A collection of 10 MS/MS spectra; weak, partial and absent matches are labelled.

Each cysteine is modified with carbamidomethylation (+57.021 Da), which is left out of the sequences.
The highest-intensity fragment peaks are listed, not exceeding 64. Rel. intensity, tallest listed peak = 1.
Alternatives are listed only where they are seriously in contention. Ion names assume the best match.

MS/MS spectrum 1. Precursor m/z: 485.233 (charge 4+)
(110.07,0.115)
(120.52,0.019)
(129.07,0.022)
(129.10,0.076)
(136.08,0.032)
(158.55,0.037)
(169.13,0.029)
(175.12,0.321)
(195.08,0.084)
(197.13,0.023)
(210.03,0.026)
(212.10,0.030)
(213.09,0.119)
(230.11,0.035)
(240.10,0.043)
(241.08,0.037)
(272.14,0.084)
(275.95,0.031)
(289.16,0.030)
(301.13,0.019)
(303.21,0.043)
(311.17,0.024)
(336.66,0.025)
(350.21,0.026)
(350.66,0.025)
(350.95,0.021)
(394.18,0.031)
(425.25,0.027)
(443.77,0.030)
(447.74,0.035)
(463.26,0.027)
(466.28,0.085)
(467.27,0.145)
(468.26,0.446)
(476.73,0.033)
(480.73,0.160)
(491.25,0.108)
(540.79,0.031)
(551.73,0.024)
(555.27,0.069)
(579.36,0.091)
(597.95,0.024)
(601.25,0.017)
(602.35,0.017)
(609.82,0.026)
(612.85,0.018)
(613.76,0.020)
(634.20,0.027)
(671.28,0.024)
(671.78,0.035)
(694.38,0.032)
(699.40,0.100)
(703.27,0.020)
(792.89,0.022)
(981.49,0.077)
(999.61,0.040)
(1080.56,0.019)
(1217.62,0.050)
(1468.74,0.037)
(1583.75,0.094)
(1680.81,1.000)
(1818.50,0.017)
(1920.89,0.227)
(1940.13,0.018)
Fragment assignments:
- y1+, 175.12
- y2+, 303.21
- y3+, 466.28
- y4+, 579.36
- y5+, 694.38
- y7++, 447.74
- y8+, 981.49
- y8++, 491.25
- y9+, 1080.56
- y9++, 540.79
- y10+, 1217.62
- y12+, 1468.74
- y13+, 1583.75
- y14+, 1680.81
- b2-H2O+, 240.10
- b2-NH3+, 241.08
- b6-H2O+, 703.27
- b11-H2O++, 613.76
- b12-H2O++, 671.28
- b12-NH3++, 671.78
- a2+, 230.11
- prec-H2O++++, 480.73
- int. PD, 213.09
- int. PDNHH, 601.25
- imm(H), 110.07
- imm(Y), 136.08
Peptide: QEPDNHHVSAEDLYKR (99%)

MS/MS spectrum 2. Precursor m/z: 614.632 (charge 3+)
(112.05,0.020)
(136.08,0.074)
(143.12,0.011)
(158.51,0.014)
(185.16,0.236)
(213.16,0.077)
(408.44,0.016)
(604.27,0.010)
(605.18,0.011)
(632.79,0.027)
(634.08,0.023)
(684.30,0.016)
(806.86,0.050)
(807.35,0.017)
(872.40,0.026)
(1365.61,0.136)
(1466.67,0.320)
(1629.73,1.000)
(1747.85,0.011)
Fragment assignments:
- y10++, 604.27
- y11++, 632.79
- y12+, 1365.61
- y13+, 1466.67
- y14+, 1629.73
- b2+, 213.16
- y14-NH3++, 806.86
- a2+, 185.16
- imm(Y), 136.08
Peptide: VIYTTGSQATMDERNR (90%)

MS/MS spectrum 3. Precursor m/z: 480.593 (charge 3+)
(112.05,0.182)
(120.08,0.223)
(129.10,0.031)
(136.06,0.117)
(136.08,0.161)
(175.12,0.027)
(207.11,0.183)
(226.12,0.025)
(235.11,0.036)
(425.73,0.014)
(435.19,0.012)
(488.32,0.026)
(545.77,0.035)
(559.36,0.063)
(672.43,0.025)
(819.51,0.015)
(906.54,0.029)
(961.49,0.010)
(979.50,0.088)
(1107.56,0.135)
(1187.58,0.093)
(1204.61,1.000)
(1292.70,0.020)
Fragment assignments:
- y5+, 488.32
- y6+, 559.36
- y7+, 672.43
- y8+, 819.51
- y9+, 906.54
- y14+, 1292.70
- b2+, 235.11
- y1-H2O+, 129.10
- a2+, 207.11
- imm(F), 120.08
Peptide: FSNGGASFIAGKGVK (99%)

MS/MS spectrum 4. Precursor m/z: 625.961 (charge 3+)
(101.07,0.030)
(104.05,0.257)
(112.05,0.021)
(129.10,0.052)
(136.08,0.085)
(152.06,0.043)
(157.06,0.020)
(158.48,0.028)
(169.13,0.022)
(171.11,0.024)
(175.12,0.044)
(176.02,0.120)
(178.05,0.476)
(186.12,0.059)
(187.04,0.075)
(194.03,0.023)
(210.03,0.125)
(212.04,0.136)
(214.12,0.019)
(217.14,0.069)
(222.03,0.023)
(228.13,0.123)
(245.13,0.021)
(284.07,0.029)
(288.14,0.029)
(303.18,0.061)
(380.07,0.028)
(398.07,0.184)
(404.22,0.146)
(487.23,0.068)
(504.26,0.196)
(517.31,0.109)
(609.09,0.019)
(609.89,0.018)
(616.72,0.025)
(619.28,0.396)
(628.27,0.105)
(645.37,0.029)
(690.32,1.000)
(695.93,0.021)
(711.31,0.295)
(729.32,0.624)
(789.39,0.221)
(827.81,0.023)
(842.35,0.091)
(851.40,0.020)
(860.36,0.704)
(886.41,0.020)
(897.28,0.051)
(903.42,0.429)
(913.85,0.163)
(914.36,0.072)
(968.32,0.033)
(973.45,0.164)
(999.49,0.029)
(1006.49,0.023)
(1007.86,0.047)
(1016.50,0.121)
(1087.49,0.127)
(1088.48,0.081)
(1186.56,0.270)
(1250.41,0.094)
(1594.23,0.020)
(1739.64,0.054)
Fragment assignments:
- y1+, 175.12
- y3+, 303.18
- y5+, 504.26
- y6+, 619.28
- y7+, 690.32
- y8+, 789.39
- y9+, 903.42
- y10+, 1016.50
- b5+, 628.27
- b6+, 729.32
- b7+, 860.36
- b8+, 973.45
- b9+, 1087.49
- b10+, 1186.56
- y5-NH3+, 487.23
- y10-NH3+, 999.49
- b6-H2O+, 711.31
- b7-H2O+, 842.35
- int. VA, 171.11
- int. NV-CO, 186.12
- int. NV, 214.12
- int. ML-CO, 217.14
- int. LN, 228.13
- int. ML, 245.13
- imm(Q), 101.07
- imm(M), 104.05
Peptide: M(ox)IQE(-h2o)QTMLNVADNSGAR (60%) / M(ox)IQEQT(-h2o)MLNVADNSGAR (25%)

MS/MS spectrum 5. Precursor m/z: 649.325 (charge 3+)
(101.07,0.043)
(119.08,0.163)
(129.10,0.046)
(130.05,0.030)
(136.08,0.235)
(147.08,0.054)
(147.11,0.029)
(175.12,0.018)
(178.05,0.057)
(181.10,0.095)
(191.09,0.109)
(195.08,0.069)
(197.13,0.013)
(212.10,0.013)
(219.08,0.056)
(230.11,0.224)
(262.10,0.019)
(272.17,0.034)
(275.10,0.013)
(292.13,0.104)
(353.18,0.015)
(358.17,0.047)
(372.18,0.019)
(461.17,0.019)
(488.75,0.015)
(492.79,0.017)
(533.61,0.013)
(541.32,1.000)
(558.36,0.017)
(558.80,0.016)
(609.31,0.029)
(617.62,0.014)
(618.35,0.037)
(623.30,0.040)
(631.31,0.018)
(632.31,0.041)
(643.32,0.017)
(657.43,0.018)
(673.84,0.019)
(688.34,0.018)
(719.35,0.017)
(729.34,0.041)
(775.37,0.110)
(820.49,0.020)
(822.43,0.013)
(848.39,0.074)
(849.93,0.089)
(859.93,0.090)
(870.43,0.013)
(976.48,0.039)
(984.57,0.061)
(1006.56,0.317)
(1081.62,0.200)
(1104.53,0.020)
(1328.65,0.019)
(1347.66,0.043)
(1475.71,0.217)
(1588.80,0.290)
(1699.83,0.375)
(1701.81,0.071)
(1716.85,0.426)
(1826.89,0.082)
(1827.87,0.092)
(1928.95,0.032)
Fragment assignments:
- y1+, 175.12
- y2+, 272.17
- y5+, 719.35
- y6+, 848.39
- y7+, 976.48
- y7++, 488.75
- y8+, 1104.53
- y9++, 609.31
- y10++, 673.84
- y11+, 1475.71
- y12+, 1588.80
- y13+, 1716.85
- b2+, 230.11
- b3+, 358.17
- b6+, 729.34
- y10-H2O+, 1328.65
- y13-NH3+, 1699.83
- y13-H2O++, 849.93
- y14-H2O+, 1826.89
- y14-NH3+, 1827.87
- b2-H2O+, 212.10
- prec-H2O+++, 643.32
- int. IEE, 372.18
- imm(Q), 101.07
Peptide: TQQIEELQKEW(diox)TQPR (85%)

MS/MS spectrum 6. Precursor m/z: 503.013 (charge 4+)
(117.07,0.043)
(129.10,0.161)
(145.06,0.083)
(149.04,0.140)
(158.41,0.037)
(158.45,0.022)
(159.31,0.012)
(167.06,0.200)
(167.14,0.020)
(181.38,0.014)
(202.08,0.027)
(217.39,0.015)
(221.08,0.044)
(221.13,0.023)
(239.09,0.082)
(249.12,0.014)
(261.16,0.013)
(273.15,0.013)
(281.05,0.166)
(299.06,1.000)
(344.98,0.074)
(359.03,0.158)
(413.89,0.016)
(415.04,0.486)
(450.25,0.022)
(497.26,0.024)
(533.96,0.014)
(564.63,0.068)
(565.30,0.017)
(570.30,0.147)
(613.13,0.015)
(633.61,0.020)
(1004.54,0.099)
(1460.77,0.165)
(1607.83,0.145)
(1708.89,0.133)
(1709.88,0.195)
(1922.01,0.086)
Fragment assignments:
- y2+, 261.16
- y13+, 1460.77
- y14+, 1607.83
- y15+, 1708.89
- y15+++, 570.30
- y18+, 1922.01
- b2+, 145.06
- b3+, 202.08
- y1-H2O+, 129.10
- a2+, 117.07
- y15+ isotope, 1709.88
Peptide: SGGVTFAARPQD(-h2o)HSQKVNK (20%) / SGGVTFAARPQDHS(-h2o)QKVNK (10%)

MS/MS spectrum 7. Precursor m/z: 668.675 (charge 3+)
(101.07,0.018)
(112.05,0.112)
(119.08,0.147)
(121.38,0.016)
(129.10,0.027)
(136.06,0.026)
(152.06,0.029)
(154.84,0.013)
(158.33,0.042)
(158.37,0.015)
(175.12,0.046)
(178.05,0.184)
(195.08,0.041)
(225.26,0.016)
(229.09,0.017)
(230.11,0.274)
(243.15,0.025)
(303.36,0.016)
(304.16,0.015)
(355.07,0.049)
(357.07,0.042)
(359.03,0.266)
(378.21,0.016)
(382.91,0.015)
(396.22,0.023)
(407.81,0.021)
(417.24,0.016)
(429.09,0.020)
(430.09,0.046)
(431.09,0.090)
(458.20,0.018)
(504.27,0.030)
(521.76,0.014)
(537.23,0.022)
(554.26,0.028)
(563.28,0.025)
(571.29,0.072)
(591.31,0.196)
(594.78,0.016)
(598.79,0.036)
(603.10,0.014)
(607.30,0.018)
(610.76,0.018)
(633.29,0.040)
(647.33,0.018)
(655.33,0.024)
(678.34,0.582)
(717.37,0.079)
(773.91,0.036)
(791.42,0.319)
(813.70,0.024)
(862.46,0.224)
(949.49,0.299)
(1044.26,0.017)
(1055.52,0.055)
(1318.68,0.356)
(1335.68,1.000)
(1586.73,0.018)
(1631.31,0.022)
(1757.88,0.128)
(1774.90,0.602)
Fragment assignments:
- y1+, 175.12
- y2+, 304.16
- y3+, 417.24
- y4+, 504.27
- y5+, 591.31
- y6+, 678.34
- y7+, 791.42
- y7++, 396.22
- y8+, 862.46
- y9+, 949.49
- y13++, 717.37
- y14++, 773.91
- y16+, 1774.90
- b2+, 230.11
- b4+, 458.20
- b5+, 571.29
- b9+, 1055.52
- b11++, 607.30
- y16-NH3+, 1757.88
- b5-NH3+, 554.26
- b10-NH3++, 563.28
- b11-NH3++, 598.79
- b12-NH3++, 655.33
- int. NN, 229.09
- int. NK, 243.15
- imm(Q), 101.07
Peptide: TQNNINKNQSALSSSIER (99%)

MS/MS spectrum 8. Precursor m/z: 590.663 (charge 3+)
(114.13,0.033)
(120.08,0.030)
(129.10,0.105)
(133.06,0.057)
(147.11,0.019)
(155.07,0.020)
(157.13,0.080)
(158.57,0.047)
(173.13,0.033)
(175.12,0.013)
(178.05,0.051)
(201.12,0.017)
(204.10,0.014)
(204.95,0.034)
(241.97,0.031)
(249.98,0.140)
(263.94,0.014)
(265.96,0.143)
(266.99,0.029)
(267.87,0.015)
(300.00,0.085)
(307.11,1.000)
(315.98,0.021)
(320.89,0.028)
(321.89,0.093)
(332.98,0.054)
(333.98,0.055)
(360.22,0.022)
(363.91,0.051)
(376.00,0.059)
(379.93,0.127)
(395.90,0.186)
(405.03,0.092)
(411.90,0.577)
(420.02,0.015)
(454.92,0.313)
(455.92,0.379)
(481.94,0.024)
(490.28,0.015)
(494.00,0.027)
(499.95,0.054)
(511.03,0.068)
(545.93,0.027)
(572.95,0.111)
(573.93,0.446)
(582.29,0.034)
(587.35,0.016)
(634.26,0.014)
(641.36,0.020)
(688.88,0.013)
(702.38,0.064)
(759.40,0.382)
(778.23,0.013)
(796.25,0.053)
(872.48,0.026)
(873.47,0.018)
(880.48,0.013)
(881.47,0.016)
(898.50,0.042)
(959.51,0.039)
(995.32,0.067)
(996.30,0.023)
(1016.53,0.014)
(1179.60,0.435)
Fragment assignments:
- y1+, 147.11
- y3+, 360.22
- y5+, 587.35
- y6+, 702.38
- y7+, 759.40
- y8+, 872.48
- y9+, 959.51
- y10+, 1016.53
- b6+, 641.36
- b9+, 898.50
- y1-H2O+, 129.10
- b9-H2O+, 880.48
- b9-NH3+, 881.47
- a2+, 201.12
Peptide: LDKVANLGSLGDQVNVK (90%)

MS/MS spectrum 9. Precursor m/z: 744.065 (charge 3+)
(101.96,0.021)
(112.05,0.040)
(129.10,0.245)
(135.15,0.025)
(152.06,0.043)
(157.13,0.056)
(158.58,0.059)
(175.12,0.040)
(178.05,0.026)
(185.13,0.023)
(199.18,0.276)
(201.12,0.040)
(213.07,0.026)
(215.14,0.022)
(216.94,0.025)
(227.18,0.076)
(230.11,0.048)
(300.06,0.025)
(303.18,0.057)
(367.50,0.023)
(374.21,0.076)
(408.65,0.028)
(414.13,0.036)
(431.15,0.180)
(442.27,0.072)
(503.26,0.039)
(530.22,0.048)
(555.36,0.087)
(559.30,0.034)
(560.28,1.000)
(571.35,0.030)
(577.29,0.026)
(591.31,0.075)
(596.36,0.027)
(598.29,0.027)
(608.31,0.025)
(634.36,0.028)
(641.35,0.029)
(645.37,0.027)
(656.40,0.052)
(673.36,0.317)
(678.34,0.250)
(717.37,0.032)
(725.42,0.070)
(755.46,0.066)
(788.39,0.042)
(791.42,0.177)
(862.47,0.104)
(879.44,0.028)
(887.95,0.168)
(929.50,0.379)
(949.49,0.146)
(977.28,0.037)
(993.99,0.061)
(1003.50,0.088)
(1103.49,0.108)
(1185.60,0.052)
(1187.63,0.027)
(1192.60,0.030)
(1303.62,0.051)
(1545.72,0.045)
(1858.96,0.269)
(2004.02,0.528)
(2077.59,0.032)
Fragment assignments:
- y1+, 175.12
- y5+, 591.31
- y6+, 678.34
- y7+, 791.42
- y8+, 862.47
- y9+, 949.49
- y13++, 717.37
- y16++, 887.95
- y18+, 2004.02
- b2+, 227.18
- b11++, 641.35
- y16-NH3++, 879.44
- y18-NH3++, 993.99
- a2+, 199.18
Peptide: LITQNNINKNQSALSSSIER (90%)

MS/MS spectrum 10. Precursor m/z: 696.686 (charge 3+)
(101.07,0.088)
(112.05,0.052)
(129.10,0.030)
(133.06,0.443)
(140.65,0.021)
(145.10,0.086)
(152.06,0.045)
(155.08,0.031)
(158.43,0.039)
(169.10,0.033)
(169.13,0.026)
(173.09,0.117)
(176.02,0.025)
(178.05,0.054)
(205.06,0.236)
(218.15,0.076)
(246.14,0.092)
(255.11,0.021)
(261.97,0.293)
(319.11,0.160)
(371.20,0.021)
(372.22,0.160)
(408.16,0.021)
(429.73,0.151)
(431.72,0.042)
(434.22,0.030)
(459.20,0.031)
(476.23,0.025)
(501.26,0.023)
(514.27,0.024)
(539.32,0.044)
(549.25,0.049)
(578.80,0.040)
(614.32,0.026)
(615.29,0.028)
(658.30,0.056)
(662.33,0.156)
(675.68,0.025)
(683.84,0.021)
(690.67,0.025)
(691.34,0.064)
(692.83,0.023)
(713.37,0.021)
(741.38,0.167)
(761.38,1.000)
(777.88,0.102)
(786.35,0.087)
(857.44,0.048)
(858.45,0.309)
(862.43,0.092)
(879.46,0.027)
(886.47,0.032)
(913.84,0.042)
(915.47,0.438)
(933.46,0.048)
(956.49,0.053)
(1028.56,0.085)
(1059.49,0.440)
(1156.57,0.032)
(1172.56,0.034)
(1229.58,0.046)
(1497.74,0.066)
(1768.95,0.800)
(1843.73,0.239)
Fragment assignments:
- y2+, 218.15
- y4+, 434.22
- y5+, 549.25
- y6+, 662.33
- y8+, 858.45
- y8++, 429.73
- y9+, 915.47
- y10+, 1028.56
- y17+, 1768.95
- b2+, 205.06
- b3+, 319.11
- b10+, 1059.49
- b11+, 1172.56
- b12+, 1229.58
- b12++, 615.29
- b14++, 713.37
- y1-H2O+, 129.10
- y12-NH3++, 614.32
- b3-CH4SO+, 255.11
- b15-NH3++, 761.38
- b17-NH3++, 862.43
- prec-NH3+++, 690.67
- int. PG, 155.08
Peptide: M(ox)GNPGRLTTDIGPVIDSEAK as its M+1 isotope (90%)

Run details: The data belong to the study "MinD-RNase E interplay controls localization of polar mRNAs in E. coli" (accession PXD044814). organism=Escherichia coli. The study asks which proteins localize E. coli mRNAs to the cell poles. Polar transcripts tagged with MS2 binding sites, or an untagged binding-site control, were expressed in a minicell-producing strain. Proteins bound to MS2-GFP were pulled down from purified minicells with anti-GFP and identified by LC-MS/MS. The digest was prepared with trypsin. MS used: Q Exactive Plus. Charge deconvolution was applied to those fragments whose charge was readable.